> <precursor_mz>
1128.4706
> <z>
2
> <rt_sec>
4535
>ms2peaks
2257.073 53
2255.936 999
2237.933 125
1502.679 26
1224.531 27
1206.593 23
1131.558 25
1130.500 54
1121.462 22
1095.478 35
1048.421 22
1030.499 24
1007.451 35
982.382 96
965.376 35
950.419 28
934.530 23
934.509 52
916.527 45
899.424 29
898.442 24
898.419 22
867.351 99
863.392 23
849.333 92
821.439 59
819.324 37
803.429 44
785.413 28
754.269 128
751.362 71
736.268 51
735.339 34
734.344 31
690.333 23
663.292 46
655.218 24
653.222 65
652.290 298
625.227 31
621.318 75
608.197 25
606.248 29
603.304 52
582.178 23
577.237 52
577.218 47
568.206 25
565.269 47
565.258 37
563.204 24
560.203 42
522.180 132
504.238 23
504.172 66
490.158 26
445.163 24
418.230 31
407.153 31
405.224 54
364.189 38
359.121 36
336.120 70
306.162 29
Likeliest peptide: YGDADMTIDFDNFVSC(cam)VMR
Certainty: firm
Mods: carbamidomethylation on C16; Monoisotopic mass: 2254.9333 Da; Precursor mass error: -3.0 ppm; Order not shown by the fragments: Y1-D3, F10-N12, M18-R19
Ions assigned: y2 306.162; y3 405.224; y4 565.258; y5 652.290; y6 751.362; y7 898.419; y12 1502.679; b3 336.120; b4 407.153; b5 522.180; b6 653.222; b7 754.269; b8 867.351; b9 982.382; y6-NH3 734.344; b5-H2O 504.172; b7-H2O 736.268; b8-H2O 849.333; a6 625.227; precursor 2255.936; internal GDAD 359.121

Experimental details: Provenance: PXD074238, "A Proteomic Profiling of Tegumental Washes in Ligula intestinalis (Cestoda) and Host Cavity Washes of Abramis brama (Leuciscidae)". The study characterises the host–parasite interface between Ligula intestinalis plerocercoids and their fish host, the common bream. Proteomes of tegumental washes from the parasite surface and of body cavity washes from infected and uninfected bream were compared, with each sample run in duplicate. Conditions of this sample: extract: PBS wash with protease inhibitors. Digest: trypsin. Mass spectrometer: timsTOF Pro.